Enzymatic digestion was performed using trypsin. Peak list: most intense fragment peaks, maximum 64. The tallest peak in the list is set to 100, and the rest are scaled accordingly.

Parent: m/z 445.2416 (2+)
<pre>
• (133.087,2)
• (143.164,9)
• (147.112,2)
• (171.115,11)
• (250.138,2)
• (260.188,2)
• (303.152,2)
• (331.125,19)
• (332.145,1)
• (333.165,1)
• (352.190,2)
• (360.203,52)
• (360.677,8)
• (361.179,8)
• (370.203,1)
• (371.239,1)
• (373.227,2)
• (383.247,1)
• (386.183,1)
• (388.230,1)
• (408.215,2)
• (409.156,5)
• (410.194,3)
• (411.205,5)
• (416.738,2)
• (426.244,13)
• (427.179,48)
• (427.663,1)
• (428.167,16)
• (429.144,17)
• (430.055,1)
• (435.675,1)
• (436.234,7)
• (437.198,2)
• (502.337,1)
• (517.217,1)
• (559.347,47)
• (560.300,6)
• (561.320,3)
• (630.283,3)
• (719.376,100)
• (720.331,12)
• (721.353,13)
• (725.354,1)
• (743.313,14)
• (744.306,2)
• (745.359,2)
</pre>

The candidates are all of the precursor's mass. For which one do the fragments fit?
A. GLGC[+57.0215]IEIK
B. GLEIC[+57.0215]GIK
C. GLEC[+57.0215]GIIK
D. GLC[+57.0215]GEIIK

Candidate D: GLC[+57.0215]GEIIK. How many b and y ions match? 8 for A, 7 for B, 8 for C and 10 for D.

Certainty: 99%
Labelled peaks: 147.11 [y1]; 260.19 [y2]; 502.34 [y4]; 559.35 [y5]; 719.38 [y6]; 360.20 [y6++]; 416.74 [y7++]; 171.12 [b2]; 517.22 [b5]; 630.28 [b6]; 408.22 [y7-NH3++]; 725.35 [b7-H2O]; 303.15 [a3]; 436.23 [p-H2O++]